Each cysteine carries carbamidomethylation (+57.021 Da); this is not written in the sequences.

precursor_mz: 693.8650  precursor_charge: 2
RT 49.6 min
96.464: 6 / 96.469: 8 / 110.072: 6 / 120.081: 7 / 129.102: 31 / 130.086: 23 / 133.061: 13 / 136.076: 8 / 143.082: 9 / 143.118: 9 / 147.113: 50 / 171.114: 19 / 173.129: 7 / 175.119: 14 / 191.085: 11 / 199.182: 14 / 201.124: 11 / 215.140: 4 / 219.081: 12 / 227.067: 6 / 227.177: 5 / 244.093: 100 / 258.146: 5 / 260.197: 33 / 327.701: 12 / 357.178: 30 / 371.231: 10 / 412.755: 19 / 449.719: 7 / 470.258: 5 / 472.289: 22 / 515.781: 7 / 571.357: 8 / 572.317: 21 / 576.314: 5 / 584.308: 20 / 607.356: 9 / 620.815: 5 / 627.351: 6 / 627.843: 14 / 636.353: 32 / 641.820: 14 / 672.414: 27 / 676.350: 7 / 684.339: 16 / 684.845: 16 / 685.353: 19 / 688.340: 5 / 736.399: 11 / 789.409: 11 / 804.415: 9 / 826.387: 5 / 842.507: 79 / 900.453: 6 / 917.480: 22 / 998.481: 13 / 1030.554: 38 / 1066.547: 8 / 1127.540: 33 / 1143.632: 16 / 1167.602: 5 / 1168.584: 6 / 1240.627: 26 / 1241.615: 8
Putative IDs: {"DQILQERDELK": "secure, 99%"}
Modified residues: none | Mass error: +0.3 ppm | Bonds covered: 8 of 10 | Order taken from the database: E6-D8
Peak assignments:
| m/z | ion |
|---|---|
| 129.102 | y1-H2O |
| 130.086 | y1-NH3 |
| 147.113 | y1 |
| 199.182 | internal IL-CO |
| 227.067 | b2-NH3 |
| 227.177 | internal IL |
| 244.093 | b2 |
| 260.197 | y2 |
| 357.178 | b3 |
| 371.231 | y3-H2O |
| 470.258 | b4 |
| 515.781 | y8 2+ |
| 572.317 | y9 2+ |
| 620.815 | b10 2+ |
| 627.351 | y10-H2O 2+ |
| 627.843 | y10-NH3 2+ |
| 636.353 | y10 2+ |
| 685.353 | prec-NH3 2+ |
| 789.409 | y6 |
| 900.453 | y7-NH3 |
| 917.480 | y7 |
| 998.481 | b8 |
| 1030.554 | y8 |
| 1127.540 | b9 |
| 1143.632 | y9 |
| 1240.627 | b10 |

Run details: Species in the dataset: Caenorhabditis briggsae and Pristionchus pacificus. The study tests whether the nematode GTSF-1 binds the RNA-dependent RNA polymerase RRF-3, rather than PIWI, across nematode species, and maps the binding domain. Immunoprecipitation with mass spectrometry of GTSF-1 from gravid adult lysates of C. briggsae and P. pacificus was compared with rabbit IgG control pull-downs or gtsf-1 deletion animals, with 4 biological replicates. Digestion was done with trypsin. How were the spectra acquired? On Q Exactive Plus, using HCD.